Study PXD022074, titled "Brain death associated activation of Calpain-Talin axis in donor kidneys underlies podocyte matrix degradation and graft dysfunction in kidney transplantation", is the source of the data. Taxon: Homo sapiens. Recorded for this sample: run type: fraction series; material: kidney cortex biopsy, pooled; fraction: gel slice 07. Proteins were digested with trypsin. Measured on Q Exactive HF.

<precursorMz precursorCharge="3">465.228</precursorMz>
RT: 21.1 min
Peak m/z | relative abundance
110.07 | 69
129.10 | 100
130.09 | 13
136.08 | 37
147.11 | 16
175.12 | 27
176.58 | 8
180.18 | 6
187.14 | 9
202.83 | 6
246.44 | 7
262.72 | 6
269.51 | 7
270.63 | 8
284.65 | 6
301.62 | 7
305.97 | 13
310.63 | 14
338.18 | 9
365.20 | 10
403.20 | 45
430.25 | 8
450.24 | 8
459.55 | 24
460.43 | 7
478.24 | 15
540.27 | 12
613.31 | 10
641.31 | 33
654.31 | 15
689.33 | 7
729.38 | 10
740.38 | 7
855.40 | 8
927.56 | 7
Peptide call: GRTYYVNHNNR - 0.99
Elemental formula: C59H88N22O18; Backbone bonds with an ion: 6 of 10; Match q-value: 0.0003; Organism: Homo sapiens; Observed mass: 1392.662 Da
Fragment matches: y(1) at 175.12 | y(3) at 403.20 | y(4) at 540.27 | y(4)^2 at 270.63 | y(5) at 654.31 | b(4) at 478.24 | b(5) at 641.31 | b(6) at 740.38 | a(4) at 450.24 | a(5) at 613.31 | prec-NH3^3 at 459.55 | immonium H at 110.07 | immonium Y at 136.08